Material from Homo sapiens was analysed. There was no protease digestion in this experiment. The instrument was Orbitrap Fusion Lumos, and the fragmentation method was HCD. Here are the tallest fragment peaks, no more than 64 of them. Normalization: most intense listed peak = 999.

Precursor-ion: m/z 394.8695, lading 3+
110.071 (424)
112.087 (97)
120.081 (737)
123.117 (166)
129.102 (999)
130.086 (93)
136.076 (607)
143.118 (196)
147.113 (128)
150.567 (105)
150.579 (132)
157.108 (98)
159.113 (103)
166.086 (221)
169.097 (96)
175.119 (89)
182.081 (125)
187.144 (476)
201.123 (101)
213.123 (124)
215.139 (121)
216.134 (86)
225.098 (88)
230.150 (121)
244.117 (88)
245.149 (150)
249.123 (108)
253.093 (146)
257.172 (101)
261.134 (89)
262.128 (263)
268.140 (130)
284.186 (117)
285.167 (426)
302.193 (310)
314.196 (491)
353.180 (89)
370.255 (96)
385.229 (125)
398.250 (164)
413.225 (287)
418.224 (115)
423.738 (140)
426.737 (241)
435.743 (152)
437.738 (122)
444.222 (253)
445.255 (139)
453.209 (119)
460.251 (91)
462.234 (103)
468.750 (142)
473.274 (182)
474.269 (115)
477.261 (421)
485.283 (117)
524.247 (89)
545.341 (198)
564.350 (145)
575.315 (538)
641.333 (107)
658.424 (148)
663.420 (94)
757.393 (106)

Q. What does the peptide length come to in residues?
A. The peptide is 9 residues long.

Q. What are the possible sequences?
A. RQQESKIM[+15.9949]F, 0.99

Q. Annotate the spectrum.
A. 166.09: y(1) +F; 641.33: y(5); 285.17: b(2) +RQ; 413.23: b(3) +Q; 757.39: b(6) +ESK; 435.74: b(7)(2+) +I; 249.12: y(2)-64; 268.14: b(2)-17; 426.74: b(7)-18(2+); 257.17: a(2); 385.23: a(3); 112.09: imm R-17; 120.08: imm F